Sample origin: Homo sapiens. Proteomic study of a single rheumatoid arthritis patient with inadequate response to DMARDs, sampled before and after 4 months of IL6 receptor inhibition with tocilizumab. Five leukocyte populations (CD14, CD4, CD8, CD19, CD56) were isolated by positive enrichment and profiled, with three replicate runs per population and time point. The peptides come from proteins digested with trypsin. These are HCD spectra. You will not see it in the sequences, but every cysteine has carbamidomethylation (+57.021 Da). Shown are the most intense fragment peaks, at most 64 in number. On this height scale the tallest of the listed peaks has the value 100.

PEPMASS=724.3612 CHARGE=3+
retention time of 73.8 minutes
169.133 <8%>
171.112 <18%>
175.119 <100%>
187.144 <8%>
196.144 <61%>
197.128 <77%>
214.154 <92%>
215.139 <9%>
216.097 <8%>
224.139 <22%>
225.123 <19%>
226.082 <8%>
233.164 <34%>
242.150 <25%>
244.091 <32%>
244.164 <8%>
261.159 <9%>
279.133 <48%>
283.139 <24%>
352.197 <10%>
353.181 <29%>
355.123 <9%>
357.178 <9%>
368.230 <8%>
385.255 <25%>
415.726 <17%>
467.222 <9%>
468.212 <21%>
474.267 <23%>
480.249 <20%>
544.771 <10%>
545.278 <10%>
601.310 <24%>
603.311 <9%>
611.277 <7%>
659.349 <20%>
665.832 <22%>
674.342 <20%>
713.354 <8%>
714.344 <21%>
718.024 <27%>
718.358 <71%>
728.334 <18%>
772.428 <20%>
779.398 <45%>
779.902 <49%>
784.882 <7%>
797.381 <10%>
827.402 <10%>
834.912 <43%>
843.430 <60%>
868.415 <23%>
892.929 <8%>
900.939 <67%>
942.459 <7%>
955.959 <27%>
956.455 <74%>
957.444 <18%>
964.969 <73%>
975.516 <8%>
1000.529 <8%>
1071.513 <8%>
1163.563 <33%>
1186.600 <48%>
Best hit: QIQDQLNELEERAEALDR with an M+1 precursor (fairly high, 90%)
Elemental formula: C89H148N28O35 | Calculated mass: 2169.0662 Da | Residues whose order the peaks leave open: Q1-I2, L6-N7, A15-D17
Matched peaks:
y1 175.119
a2 214.154
y16-NH3++ 956.455
y16++ 964.969
precursor-NH3+++ 718.358
y15++ 900.939
y14++ 843.430
y13++ iso1 779.902
y13++ 779.398
y14-NH3++ 834.912
int QD 244.091
b3-NH3 353.181
y16-H2O++ 955.959
precursor-H2O+++ 718.024
b2 242.150
y10++ 601.310
y4 474.267
y11++ 665.832
b2-H2O 224.139
y12-NH3++ 714.344
b4-NH3 468.212
y6 674.342
y8++ 480.249
b2-NH3 225.123
y7++ 415.726
y9++ 544.771
b3-H2O 352.197
b4-H2O 467.222
y5 603.311
int IQD 357.178
y9-NH3 1071.513
int QD-CO 216.097
y8-NH3 942.459